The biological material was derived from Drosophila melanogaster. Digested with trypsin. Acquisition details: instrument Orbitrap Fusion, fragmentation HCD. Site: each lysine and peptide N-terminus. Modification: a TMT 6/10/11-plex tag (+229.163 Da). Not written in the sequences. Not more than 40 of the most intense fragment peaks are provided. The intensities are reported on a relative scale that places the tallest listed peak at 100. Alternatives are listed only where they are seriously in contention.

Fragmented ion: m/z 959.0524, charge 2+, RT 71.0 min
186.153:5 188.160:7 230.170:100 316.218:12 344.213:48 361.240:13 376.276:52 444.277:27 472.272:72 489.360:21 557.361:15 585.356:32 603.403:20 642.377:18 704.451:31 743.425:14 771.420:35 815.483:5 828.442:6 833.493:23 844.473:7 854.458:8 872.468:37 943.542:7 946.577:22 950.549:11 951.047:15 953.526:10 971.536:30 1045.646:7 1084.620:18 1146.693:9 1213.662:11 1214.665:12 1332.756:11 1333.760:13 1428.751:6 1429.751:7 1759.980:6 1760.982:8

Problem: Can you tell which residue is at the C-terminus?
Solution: Lysine, symbol K.

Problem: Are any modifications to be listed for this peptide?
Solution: No, nothing to report.

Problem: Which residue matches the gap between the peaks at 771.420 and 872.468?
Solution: Observed 101.048, residue mass 101.048, matched to threonine (T).

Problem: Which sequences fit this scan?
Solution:
#1 NQLGETVIETNLK [probable, 90%]

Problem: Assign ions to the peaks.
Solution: 230.170 whole tag; 472.272 b2; 376.276 y1; 344.213 b1; 872.468 b6; 771.420 b5; 585.356 b3; 704.451 y4; 971.536 b7; 444.277 a2; 833.493 y5; 946.577 y6; 489.360 y2; 603.403 y3; 1084.620 b8; 642.377 b4; 557.361 a3; 951.047 p-NH3²⁺ M+1; 743.425 a5; 1333.760 y10 M+1; 316.218 a1; 1214.665 b9 M+1; 1213.662 b9; 1332.756 y10; 950.549 p-NH3²⁺; 953.526 b7-H2O; 1146.693 y8; 854.458 b6-H2O; 1045.646 y7; 943.542 a7; 844.473 a6; 1429.751 b11 M+1; 1428.751 b11; 815.483 y5-H2O

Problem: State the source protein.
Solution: Tyrosine--tRNA ligase, mitochondrial (TyrRS-m, Q9W107), residues 114 to 126.

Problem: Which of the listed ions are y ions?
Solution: y1, y2, y3, y4, y5, y6, y7, y8 and y10.

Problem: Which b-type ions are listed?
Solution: b1, b2, b3, b4, b5, b6, b7, b8, b9 and b11.